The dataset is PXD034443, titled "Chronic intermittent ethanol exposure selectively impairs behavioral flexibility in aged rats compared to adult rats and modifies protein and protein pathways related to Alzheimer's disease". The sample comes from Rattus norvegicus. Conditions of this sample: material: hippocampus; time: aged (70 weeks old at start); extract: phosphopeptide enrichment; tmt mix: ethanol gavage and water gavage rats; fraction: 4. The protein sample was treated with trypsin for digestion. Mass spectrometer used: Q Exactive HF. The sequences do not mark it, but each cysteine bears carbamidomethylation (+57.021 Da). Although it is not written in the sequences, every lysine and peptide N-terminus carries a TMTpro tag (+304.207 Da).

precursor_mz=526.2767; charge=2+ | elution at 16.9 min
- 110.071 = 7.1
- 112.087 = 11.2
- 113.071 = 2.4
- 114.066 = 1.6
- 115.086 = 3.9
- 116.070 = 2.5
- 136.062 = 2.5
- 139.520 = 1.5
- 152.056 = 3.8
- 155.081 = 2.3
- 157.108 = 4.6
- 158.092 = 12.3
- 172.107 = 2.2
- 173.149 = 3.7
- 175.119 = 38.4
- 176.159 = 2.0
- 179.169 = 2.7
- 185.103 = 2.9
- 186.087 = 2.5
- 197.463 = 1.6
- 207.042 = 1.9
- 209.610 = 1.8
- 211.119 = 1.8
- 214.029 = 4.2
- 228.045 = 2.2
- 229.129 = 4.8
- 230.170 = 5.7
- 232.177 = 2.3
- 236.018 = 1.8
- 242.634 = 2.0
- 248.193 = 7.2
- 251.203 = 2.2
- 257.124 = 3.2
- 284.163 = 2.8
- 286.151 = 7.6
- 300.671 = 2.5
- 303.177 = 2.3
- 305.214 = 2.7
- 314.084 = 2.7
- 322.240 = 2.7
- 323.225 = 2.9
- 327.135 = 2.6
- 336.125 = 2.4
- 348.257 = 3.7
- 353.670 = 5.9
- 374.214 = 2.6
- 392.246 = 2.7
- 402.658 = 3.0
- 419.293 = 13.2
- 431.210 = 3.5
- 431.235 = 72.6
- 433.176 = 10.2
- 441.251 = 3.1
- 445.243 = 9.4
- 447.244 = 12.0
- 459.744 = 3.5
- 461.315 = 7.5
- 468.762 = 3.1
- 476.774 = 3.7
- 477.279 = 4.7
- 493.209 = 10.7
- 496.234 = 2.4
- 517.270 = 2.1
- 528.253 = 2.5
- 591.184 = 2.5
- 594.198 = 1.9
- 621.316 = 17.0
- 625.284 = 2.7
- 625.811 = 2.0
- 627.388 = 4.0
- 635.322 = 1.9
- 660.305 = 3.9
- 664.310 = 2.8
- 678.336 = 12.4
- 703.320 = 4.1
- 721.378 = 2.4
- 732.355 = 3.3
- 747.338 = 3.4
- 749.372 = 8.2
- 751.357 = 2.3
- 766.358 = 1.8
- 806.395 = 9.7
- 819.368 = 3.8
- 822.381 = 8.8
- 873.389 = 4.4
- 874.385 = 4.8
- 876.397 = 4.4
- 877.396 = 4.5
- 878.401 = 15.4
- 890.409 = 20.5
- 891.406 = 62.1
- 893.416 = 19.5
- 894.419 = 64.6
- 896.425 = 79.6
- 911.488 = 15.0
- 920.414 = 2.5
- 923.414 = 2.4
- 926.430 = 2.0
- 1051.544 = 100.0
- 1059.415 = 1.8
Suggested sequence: SGGN(deam)GAGAR (prob. 0.98)
Modified residues: deamidation on N4
Formula: C35[13C]7H71N13[15N]2O16
Error: +0.9 ppm
Matched intensity: 37%
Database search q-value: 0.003
From protein: MAP7 domain-containing protein 2 (Map7d2, D4A4L4)
Residues: 4-12
Organism: Rattus norvegicus
Observed mass: 1050.539 Da
Fragment annotation: immonium R-NH3 = 112.087, y1-H2O = 157.108, y1-NH3 = 158.092, y1 = 175.119, GAG internal = 186.087, y2-NH3 = 229.129, GAGA internal = 257.124, y3-NH3 = 286.151, y3 = 303.177, whole tag = 305.214, y4 = 374.214, b1 = 392.246, y5 = 431.235, prec-H2O^2 = 517.270, b4 = 621.316, y8 = 660.305, b5 = 678.336, a6 = 721.378, b6 = 749.372, b7 = 806.395, prec = 1051.544